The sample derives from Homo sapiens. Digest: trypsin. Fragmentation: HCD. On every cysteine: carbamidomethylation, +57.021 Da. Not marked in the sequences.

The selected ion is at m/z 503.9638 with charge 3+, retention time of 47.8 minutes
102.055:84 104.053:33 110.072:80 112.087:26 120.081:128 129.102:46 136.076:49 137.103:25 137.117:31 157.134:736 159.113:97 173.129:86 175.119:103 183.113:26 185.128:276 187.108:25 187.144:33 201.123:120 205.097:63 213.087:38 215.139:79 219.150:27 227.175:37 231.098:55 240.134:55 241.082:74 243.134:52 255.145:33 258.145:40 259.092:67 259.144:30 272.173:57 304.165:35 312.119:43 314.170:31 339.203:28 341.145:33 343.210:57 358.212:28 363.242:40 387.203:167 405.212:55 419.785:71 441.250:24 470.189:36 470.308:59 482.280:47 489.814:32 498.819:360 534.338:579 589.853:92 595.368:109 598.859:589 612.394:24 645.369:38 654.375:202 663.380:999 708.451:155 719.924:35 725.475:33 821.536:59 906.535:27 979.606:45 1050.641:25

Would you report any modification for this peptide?
Negative.

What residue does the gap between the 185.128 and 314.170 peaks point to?
Peak-to-peak difference 129.042; matches glutamate (E), residue mass 129.043.

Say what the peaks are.
y1 +R at 175.119; y2 +P at 272.173; y3 +A at 343.210; y5 +LR at 612.394; y6 +L at 725.475; y6^2+ at 363.242; y7^2+ +I at 419.785; y8^2+ +T at 470.308; y9^2+ +G at 498.819; y10^2+ +A at 534.338; y11^2+ +E at 598.859; y12^2+ +E at 663.380; y13^2+ +L at 719.924; b2 +AL at 185.128; b3 +E at 314.170; y2-NH3 at 255.145; y4-NH3 at 482.280; y5-NH3 at 595.368; y6-NH3 at 708.451; y7-NH3 at 821.536; y9-NH3 at 979.606; y9-H2O^2+ at 489.814; y10-NH3 at 1050.641; y11-H2O^2+ at 589.853; y12-H2O^2+ at 654.375; a2 at 157.134; TI-CO internal at 187.144; TI internal at 215.139; IL internal at 227.175; EE-CO internal at 231.098; EE-H2O internal at 241.082; LE internal at 243.134; EE internal at 259.092; Imm-E at 102.055; Imm-R-NH3 at 112.087

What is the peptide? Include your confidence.
ALEEAGTILLRAPR, 99%

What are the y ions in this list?
y1, y2, y3, y5, y6, y7, y8, y9, y10, y11, y12 and y13.

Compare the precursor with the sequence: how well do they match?
The theoretical m/z is 503.9631, which gives an error of +1.4 ppm.

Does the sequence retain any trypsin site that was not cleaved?
Missed cleavages: 1; C-terminal to R11.

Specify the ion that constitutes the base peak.
m/z 663.380 is labelled y12^2+, which refers to the last 12 residues (EEAGTILLRAPR), charge 2+.